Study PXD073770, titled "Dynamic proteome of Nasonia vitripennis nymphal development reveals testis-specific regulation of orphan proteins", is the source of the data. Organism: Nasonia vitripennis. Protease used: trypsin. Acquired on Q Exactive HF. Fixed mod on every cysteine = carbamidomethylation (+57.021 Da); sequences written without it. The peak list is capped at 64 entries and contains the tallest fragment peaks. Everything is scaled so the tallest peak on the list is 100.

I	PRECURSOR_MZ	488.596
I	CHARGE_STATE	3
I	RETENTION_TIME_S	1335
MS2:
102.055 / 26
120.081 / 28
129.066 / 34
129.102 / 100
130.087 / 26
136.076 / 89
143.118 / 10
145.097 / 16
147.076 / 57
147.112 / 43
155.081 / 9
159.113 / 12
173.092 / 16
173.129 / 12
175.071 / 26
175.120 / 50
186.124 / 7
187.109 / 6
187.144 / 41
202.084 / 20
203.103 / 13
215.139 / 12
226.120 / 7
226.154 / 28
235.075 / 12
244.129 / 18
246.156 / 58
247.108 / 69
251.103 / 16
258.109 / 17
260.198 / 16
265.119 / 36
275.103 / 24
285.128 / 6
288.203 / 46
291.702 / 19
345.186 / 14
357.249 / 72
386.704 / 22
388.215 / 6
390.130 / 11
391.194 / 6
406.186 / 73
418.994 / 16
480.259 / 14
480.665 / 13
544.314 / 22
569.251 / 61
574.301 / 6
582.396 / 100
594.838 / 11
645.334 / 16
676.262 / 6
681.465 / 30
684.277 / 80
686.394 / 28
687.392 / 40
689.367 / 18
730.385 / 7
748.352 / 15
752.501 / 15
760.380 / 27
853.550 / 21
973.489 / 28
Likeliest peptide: SSTTSM[Oxidation]TAVPKPLK (prob. 0.99)
Modified residues: oxidation on M6
Molecular formula: C62H110N16O22S
Theoretical neutral mass: 1462.7701 Da
Explained intensity: 32%
Cleavages seen: 10 of 13
Residues the ladder does not order: S5-M6, P10-K11
Peak assignments: 129.102 (y1-H2O) | 130.087 (y1-NH3) | 147.076 (a2) | 147.112 (y1) | 175.071 (b2) | 258.109 (b3-H2O) | 260.198 (y2) | 291.702 (y5(2+)) | 357.249 (y3) | 544.314 (y10(2+)) | 582.396 (y5) | 594.838 (y11(2+)) | 681.465 (y6) | 752.501 (y7) | 853.550 (y8)